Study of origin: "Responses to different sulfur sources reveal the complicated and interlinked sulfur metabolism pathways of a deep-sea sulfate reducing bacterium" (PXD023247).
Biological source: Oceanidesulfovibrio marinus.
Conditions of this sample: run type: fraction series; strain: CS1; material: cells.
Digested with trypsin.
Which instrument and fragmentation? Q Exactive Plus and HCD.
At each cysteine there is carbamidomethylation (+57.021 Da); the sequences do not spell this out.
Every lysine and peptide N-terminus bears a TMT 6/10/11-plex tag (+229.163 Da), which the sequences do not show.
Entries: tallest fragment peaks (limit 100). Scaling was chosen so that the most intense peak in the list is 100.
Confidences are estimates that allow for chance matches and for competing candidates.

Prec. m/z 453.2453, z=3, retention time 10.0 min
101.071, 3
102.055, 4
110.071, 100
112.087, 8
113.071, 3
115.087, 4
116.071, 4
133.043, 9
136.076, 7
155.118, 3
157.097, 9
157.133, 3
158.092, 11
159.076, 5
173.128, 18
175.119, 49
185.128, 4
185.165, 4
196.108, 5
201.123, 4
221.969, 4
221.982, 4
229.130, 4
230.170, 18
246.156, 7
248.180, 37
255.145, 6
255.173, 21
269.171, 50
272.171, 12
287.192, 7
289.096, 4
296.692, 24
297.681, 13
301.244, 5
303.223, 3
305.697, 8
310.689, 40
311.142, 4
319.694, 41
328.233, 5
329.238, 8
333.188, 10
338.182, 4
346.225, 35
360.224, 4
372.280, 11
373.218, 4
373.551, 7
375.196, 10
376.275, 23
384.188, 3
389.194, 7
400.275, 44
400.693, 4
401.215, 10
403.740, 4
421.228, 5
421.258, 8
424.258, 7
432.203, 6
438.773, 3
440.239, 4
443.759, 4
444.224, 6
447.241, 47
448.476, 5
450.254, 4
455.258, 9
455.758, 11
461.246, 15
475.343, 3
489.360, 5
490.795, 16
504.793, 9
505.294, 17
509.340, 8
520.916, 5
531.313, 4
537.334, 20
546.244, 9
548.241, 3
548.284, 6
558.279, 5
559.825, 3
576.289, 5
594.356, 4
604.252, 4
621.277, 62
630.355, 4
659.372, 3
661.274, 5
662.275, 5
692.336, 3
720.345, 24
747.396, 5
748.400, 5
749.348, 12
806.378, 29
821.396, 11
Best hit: GLHTVCQSAR [99%]
Monoisotopic mass: 1356.7135 Da | Intensity explained: 55% | Backbone bonds with an ion: 9 of 9 | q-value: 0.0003 | Protein's organism: Oceanidesulfovibrio marinus | Neutral mass: 1356.714 Da | Order taken from the database: none
Ions assigned: 101.071 imm. Q, 110.071 imm. H, 112.087 imm. R-NH3, 133.043 imm. C(cam), 158.092 y1-NH3, 159.076 internal SA, 173.128 internal TV-CO, 175.119 y1, 201.123 internal TV, 229.130 y2-NH3, 230.170 intact tag, 246.156 y2, 269.171 b3++, 287.192 b1, 289.096 internal CQ, 310.689 b4-H2O++, 311.142 y5++, 319.694 b4++, 333.188 y3, 338.182 internal HTV, 360.224 b5-H2O++, 372.280 a2, 400.275 b2, 440.239 b6-H2O++, 444.224 y4-NH3, 447.241 parent-H2O+++, 461.246 y4, 509.340 a3, 537.334 b3, 604.252 y5-NH3, 621.277 y5, 720.345 y6, 821.396 y7